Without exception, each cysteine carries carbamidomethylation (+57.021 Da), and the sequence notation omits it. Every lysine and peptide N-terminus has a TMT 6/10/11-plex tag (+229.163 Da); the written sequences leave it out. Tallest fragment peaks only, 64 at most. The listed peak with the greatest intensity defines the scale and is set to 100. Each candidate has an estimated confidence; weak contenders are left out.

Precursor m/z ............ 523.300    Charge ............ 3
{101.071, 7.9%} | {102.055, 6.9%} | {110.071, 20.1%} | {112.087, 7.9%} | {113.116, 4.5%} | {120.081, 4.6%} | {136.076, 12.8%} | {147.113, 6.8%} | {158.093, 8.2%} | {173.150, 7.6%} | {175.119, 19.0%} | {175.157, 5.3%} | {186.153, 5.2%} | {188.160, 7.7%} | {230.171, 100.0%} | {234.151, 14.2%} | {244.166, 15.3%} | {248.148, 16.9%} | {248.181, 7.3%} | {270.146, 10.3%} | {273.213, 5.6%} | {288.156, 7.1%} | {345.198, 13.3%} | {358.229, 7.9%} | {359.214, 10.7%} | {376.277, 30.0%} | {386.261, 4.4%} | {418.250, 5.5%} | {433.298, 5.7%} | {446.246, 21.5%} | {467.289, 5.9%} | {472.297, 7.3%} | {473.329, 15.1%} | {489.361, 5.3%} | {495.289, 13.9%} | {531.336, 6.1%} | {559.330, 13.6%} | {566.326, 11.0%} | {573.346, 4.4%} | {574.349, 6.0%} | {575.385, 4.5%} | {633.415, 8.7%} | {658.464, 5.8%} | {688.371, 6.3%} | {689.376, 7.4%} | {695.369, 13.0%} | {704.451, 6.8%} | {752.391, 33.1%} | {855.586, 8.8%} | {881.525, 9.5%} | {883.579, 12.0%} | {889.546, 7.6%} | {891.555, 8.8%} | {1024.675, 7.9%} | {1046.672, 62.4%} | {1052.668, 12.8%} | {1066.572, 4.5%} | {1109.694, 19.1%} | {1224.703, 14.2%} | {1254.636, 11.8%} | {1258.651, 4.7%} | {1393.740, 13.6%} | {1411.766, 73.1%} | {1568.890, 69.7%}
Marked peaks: 175.12 y1+ +R; 345.20 b1+ +D; 446.25 b2+ +T; 559.33 b3+ +I; 688.37 b4+ +E; 158.09 y1-NH3+; 418.25 a2+; 531.34 a3+; 101.07 Q immonium; 102.06 E immonium; 112.09 R-NH3 immonium; 136.08 Y immonium; 230.17 whole tag
Shortlist:
  DTIEQYKGR, probability 90%
Formula: C63[13C]8H116N16[15N]2O21; From protein: Unconventional myosin-Id (MYO1D, O94832); Order not shown by the fragments: Q5-G8

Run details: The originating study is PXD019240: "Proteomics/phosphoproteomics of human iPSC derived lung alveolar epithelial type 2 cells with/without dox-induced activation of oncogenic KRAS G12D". The analysed material came from Homo sapiens. Conditions of this sample: strain: iPSC line with NKX2-1 GFP and SFTPC tdTomato reporters; material: iPSC-derived alveolar epithelial type 2 cells; genotype: doxycycline-inducible KRAS G12D in AAVS1; extract: whole proteome; tmt mix: doxycycline vs vehicle. Proteolytic enzyme: trypsin. Acquisition was done on Q Exactive HF-X. Peaks come from MaxQuant's processed lists, in which most multiply charged fragments are given as 1+.